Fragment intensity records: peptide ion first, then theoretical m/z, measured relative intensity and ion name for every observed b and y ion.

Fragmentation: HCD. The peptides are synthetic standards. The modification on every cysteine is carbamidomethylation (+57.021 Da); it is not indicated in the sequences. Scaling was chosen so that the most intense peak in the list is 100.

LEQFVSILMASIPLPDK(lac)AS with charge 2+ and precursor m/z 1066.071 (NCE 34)
* 243.1339 , 16 = b2
* 371.1925 , 32 = b3
* 377.2031 , 19 = y3
* 518.2609 , 14 = b4
* 589.2828 , 100 = y5
* 617.3293 , 7 = b5
* 799.4196 , 60 = y7
* 817.4454 , 13 = b7
* 1201.6133 , 14 = y11

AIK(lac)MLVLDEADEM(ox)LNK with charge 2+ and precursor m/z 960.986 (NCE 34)
* 147.1128 , 25 = y1
* 185.1284 , 10 = b2
* 261.1557 , 13 = y2
* 374.2398 , 7 = y3
* 385.2445 , 100 = b3
* 516.2850 , 23 = b4
* 521.2752 , 9 = y4
* 629.3691 , 15 = b5
* 650.3178 , 19 = y5
* 1080.4514 , 20 = y9
* 1193.5354 , 20 = y10
* 1292.6039 , 23 = y11
* 1536.7284 , 10 = y13

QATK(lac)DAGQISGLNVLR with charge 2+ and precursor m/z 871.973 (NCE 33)
* 175.1190 , 37 = y1
* 200.1030 , 6 = b2
* 288.2030 , 22 = y2
* 301.1506 , 4 = b3
* 387.2714 , 14 = y3
* 501.2667 , 2 = b4
* 501.3144 , 48 = y4
* 614.3984 , 14 = y5
* 616.2937 , 14 = b5
* 671.4199 , 100 = y6
* 687.3308 , 4 = b6
* 728.3755 , 3 = b14^2
* 744.3522 , 4 = b7
* 871.5359 , 16 = y8
* 1455.7438 , 3 = b14

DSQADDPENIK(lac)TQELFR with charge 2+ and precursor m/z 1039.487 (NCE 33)
* 175.1190 , 29 = y1
* 203.0663 , 9 = b2
* 322.1874 , 18 = y2
* 331.1248 , 18 = b3
* 402.1619 , 15 = b4
* 435.2714 , 19 = y3
* 564.3140 , 14 = y4
* 692.3726 , 16 = y5
* 723.8830 , 6 = y11^2
* 793.4203 , 52 = y6
* 993.5364 , 79 = y7
* 1106.6205 , 23 = y8
* 1220.6633 , 33 = y9
* 1349.7059 , 9 = y10
* 1446.7587 , 100 = y11
* 1561.7856 , 16 = y12
* 1676.8126 , 12 = y13
* 1747.8497 , 6 = y14

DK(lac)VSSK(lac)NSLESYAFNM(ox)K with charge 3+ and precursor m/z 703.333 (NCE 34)
* 147.1128 , 8 = y1
* 294.1482 , 19 = y2
* 316.1503 , 100 = b2
* 408.1911 , 27 = y3
* 415.2187 , 52 = b3
* 452.2245 , 5 = b7^2
* 495.7405 , 17 = b8^2
* 502.2508 , 16 = b4
* 555.2595 , 40 = y4
* 589.2828 , 3 = b5
* 626.2966 , 47 = y5
* 789.3600 , 21 = y6
* 876.3920 , 43 = y7
* 903.4418 , 8 = b7
* 990.4738 , 18 = b8
* 1005.4346 , 45 = y8
* 1118.5187 , 8 = y9
* 1205.5507 , 7 = y10
* 1319.5936 , 4 = y11
* 1319.6326 , 4 = b11

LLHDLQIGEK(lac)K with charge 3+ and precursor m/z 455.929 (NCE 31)
* 147.1128 , 11 = y1
* 182.6208 , 1 = b3^2
* 227.1754 , 3 = b2
* 238.6394 , 1 = y3^2
* 240.1343 , 5 = b4^2
* 267.1501 , 5 = y4^2
* 296.6763 , 4 = b5^2
* 323.6921 , 4 = y5^2
* 347.2289 , 47 = y2
* 360.7056 , 10 = b6^2
* 364.2343 , 10 = b3
* 417.2476 , 1 = b7^2
* 445.7584 , 1 = b8^2
* 476.2715 , 10 = y3
* 479.2613 , 31 = b4
* 533.2930 , 100 = y4
* 570.3064 , 3 = y9^2
* 592.3453 , 23 = b5
* 626.8484 , 2 = y10^2
* 646.3770 , 36 = y5
* 720.4039 , 35 = b6
* 774.4356 , 1 = y6
* 833.4880 , 1 = b7
* 887.5197 , 1 = y7
* 890.5094 , 1 = b8
* 1002.5466 , 1 = y8
* 1019.5520 , 1 = b9

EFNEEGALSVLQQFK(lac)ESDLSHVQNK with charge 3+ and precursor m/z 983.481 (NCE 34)
* 147.1128 , 19 = y1
* 261.1557 , 48 = y2
* 277.1183 , 53 = b2
* 389.2143 , 61 = y3
* 391.1612 , 39 = b3
* 413.2325 , 3 = y7^2
* 488.2827 , 63 = y4
* 514.2620 , 4 = y9^2
* 520.2038 , 23 = b4
* 625.3416 , 66 = y5
* 649.2464 , 5 = b5
* 678.8413 , 11 = y11^2
* 712.3737 , 74 = y6
* 752.3755 , 11 = y12^2
* 777.3050 , 9 = b7
* 816.4048 , 6 = y13^2
* 825.4577 , 52 = y7
* 880.4341 , 12 = y14^2
* 936.9761 , 27 = y15^2
* 940.4847 , 36 = y8
* 986.5104 , 13 = y16^2
* 1027.5167 , 88 = y9
* 1030.0264 , 24 = y17^2
* 1086.5684 , 18 = y18^2
* 1150.5977 , 12 = y20^2
* 1156.5593 , 100 = y10
* 1215.1190 , 8 = y21^2
* 1279.6403 , 5 = y22^2
* 1280.6138 , 52 = b22^2
* 1336.6617 , 8 = y23^2
* 1356.6754 , 88 = y11
* 1503.7438 , 84 = y12
* 1631.8024 , 36 = y13
* 1759.8610 , 21 = y14
* 1872.9451 , 22 = y15

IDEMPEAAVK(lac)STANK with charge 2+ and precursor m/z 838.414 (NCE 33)
* 147.1128 , 8 = y1
* 229.1183 , 57 = b2
* 261.1557 , 7 = y2
* 332.1928 , 4 = y3
* 358.1609 , 80 = b3
* 433.2405 , 8 = y4
* 489.2014 , 5 = b4
* 520.2725 , 17 = y5
* 594.3170 , 23 = y11^2
* 659.8372 , 2 = y12^2
* 720.3887 , 25 = y6
* 819.4570 , 14 = y7
* 890.4942 , 17 = y8
* 961.5313 , 22 = y9
* 1090.5739 , 12 = y10
* 1187.6266 , 100 = y11
* 1318.6671 , 5 = y12
* 1447.7097 , 2 = y13

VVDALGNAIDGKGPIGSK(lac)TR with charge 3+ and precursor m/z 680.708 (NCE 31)
* 175.1190 , 17 = y1
* 199.1441 , 47 = b2
* 276.1666 , 8 = y2
* 314.1711 , 60 = b3
* 385.2082 , 28 = b4
* 415.7402 , 4 = y7^2
* 444.2509 , 1 = y8^2
* 476.2827 , 7 = y3
* 498.2922 , 7 = b5
* 536.8091 , 16 = y10^2
* 555.3137 , 5 = b6
* 563.3148 , 4 = y4
* 594.3226 , 23 = y11^2
* 620.3362 , 32 = y5
* 650.8646 , 16 = y12^2
* 654.3513 , 2 = b14^2
* 669.3566 , 3 = b7
* 686.3832 , 19 = y13^2
* 740.3937 , 1 = b8
* 743.4046 , 7 = y14^2
* 771.9153 , 100 = y15^2
* 828.4574 , 35 = y16^2
* 830.4730 , 13 = y7
* 853.4778 , 2 = b9
* 863.9760 , 40 = y17^2
* 882.9781 , 1 = b18^2
* 887.4945 , 67 = y8
* 921.4894 , 93 = y18^2
* 968.5048 , 3 = b10
* 971.0236 , 3 = y19^2
* 1015.5895 , 10 = y9
* 1072.6110 , 35 = y10
* 1153.6212 , 1 = b12
* 1187.6378 , 19 = y11
* 1300.7219 , 5 = y12
* 1371.7590 , 1 = y13